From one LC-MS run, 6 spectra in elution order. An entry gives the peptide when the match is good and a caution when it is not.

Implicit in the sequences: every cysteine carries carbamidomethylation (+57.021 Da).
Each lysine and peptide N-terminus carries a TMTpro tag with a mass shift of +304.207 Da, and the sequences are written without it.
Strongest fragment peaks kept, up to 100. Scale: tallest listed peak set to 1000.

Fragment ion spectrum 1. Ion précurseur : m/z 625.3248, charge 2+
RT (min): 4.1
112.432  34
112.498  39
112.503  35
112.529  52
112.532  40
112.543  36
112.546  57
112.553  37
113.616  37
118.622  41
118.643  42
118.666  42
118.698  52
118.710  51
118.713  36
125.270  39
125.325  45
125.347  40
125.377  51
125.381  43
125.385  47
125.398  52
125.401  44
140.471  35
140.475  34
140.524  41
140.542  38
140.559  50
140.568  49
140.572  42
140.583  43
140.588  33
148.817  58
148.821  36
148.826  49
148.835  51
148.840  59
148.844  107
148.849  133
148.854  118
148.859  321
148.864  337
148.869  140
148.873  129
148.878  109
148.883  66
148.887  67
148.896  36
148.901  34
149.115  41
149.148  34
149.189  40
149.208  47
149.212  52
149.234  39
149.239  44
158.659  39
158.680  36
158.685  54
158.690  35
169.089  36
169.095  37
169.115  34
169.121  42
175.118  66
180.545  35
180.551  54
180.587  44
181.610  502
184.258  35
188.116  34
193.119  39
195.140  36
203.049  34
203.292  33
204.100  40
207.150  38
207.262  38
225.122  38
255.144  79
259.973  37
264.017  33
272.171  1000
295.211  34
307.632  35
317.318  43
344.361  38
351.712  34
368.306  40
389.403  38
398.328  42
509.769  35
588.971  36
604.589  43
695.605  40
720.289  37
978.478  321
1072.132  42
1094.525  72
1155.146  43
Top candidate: no confident match

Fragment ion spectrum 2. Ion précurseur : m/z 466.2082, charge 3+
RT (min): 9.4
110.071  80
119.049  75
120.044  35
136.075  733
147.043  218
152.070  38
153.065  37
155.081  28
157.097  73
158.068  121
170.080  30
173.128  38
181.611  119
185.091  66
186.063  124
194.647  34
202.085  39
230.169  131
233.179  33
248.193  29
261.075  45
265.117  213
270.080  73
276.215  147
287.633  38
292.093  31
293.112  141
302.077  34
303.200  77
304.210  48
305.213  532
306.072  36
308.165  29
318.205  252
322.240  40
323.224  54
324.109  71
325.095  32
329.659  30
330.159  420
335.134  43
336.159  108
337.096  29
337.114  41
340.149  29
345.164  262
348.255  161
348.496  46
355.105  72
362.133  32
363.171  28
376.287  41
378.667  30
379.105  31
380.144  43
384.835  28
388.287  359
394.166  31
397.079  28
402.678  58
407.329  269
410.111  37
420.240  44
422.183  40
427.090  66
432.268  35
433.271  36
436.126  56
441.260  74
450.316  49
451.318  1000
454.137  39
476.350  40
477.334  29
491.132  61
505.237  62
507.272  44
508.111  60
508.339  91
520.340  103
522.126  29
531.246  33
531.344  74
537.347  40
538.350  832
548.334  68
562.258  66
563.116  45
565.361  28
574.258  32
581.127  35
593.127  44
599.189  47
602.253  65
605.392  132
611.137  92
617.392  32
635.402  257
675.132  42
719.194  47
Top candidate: no reliable match

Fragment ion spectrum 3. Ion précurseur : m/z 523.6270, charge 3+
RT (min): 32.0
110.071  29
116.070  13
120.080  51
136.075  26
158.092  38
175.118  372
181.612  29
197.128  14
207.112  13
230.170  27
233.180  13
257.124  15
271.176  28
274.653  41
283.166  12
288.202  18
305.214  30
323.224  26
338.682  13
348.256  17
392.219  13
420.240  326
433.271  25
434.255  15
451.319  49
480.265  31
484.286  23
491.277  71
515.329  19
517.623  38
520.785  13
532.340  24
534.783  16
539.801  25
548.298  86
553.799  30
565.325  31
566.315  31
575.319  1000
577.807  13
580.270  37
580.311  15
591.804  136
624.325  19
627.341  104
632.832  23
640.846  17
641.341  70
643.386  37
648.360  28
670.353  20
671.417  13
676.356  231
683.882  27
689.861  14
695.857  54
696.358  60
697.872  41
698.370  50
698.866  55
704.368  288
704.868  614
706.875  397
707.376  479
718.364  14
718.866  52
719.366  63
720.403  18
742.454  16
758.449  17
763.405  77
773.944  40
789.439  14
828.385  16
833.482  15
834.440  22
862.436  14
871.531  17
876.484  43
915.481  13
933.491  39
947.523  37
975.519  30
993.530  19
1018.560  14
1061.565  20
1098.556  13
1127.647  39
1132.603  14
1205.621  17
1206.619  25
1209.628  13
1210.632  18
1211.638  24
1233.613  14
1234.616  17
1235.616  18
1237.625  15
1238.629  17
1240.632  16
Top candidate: unidentified

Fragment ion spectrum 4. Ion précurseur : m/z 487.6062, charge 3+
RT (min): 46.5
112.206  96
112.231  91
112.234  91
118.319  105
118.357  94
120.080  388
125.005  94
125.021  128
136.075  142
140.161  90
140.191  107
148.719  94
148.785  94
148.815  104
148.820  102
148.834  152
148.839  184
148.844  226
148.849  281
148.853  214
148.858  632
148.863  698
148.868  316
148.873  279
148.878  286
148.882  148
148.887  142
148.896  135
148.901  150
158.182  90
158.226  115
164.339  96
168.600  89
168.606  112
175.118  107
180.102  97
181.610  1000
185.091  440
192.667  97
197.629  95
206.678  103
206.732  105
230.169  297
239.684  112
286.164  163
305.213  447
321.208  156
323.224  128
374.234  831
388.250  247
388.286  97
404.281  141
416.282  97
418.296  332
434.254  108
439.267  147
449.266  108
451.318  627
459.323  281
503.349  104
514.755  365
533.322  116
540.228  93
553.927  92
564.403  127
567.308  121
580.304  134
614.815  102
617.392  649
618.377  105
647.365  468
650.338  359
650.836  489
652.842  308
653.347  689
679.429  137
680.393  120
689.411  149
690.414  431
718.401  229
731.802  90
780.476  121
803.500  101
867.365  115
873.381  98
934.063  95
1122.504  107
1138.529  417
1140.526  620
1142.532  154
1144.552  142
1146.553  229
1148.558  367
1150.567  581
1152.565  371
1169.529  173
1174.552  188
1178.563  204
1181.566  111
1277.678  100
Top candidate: unknown

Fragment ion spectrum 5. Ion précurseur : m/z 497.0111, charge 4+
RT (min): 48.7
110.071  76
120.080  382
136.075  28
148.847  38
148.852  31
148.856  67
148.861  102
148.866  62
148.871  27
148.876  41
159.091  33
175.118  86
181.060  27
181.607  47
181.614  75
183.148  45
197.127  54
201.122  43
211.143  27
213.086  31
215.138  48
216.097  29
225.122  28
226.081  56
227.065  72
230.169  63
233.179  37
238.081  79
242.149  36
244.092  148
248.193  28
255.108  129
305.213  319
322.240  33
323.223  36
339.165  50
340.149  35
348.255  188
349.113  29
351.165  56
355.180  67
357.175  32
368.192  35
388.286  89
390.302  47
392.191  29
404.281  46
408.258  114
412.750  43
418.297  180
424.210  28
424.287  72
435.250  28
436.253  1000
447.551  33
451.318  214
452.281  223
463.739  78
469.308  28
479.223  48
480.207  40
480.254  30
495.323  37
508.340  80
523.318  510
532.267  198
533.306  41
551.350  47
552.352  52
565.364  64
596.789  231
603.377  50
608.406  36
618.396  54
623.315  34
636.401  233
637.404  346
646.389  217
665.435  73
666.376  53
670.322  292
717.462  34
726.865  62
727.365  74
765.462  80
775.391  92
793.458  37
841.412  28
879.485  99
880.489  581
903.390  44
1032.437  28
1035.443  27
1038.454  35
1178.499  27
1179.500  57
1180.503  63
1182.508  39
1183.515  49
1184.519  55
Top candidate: not identified

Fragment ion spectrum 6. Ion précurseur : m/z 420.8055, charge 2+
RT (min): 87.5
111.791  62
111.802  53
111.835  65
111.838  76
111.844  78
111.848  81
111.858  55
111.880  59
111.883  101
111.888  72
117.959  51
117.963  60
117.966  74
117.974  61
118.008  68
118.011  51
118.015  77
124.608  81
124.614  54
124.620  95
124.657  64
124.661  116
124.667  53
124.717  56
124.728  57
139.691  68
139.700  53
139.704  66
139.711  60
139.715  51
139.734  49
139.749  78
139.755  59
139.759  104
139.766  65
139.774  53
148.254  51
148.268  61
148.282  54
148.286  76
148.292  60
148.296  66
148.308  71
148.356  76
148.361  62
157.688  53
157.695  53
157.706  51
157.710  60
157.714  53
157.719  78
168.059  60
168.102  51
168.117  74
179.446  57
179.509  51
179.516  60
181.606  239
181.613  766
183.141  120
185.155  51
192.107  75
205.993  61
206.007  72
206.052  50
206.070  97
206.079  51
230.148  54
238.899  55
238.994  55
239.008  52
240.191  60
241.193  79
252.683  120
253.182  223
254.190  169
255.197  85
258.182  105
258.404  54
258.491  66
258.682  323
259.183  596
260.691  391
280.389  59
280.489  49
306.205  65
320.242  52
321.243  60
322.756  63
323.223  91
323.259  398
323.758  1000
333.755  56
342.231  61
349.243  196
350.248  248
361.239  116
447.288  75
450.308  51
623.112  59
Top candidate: unidentified

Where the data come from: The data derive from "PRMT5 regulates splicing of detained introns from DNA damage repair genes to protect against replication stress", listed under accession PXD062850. The sample material stems from Homo sapiens. Digestion protease: trypsin. Mass spectrometer: Orbitrap Eclipse. Fragmentation method: HCD.